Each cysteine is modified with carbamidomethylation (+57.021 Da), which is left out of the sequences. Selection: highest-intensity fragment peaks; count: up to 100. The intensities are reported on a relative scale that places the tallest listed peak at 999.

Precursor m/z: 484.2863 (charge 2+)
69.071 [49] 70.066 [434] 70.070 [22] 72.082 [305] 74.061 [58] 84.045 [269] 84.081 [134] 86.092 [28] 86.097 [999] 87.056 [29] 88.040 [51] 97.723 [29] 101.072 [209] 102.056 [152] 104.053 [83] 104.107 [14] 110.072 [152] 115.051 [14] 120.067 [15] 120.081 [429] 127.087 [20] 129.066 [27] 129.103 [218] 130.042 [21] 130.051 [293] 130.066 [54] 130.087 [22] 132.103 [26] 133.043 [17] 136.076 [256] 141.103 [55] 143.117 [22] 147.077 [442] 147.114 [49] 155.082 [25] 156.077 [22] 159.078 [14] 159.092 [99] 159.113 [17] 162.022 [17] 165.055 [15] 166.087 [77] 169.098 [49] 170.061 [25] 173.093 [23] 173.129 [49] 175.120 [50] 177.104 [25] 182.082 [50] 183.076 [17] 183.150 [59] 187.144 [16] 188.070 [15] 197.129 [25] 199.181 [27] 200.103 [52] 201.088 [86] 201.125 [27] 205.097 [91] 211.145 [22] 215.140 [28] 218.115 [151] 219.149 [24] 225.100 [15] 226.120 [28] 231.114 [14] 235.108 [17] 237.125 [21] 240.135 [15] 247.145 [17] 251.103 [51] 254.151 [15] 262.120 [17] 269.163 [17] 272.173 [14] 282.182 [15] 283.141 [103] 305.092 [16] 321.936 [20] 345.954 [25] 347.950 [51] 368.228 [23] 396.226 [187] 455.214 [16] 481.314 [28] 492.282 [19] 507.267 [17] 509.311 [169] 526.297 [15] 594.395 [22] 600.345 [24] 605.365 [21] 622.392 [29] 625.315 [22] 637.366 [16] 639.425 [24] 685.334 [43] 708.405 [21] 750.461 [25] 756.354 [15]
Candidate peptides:
#1 LPANLIQAQ (confidence 99%)
Modified residues: none
Chemical formula: C43H74N12O13
Intensity explained: 50%
Cleavages seen: 7 of 8
Protein's organism: Nematostella vectensis
Observed mass: 966.558 Da
Peptide ends: one end was not made by the enzyme
Residues the ladder does not order: L1-P2
Fragment matches: immonium P = 70.07, immonium Q-NH3 = 84.05, immonium L/I = 86.10, immonium N = 87.06, immonium Q = 101.07, y1-H2O = 129.07, y1-NH3 = 130.05, y1 = 147.08, a2 = 183.15, y2-H2O = 200.10, y2-NH3 = 201.09, b2 = 211.15, y2 = 218.12, b3 = 282.18, int(PAN) = 283.14, a4 = 368.23, b4 = 396.23, a5 = 481.31, b5-NH3 = 492.28, b5 = 509.31, b6-NH3 = 605.37, b6 = 622.39, int(PANLIQ) = 637.37, b7 = 750.46

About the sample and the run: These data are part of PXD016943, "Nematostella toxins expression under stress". Organism: Nematostella vectensis. Sample details: material: whole polyps (3 females pooled); strain: North Carolina population; treatment: control (20 °C, normal conditions). Peptides were produced with trypsin as the protease. The instrument in this experiment was Q Exactive; ions were fragmented by HCD.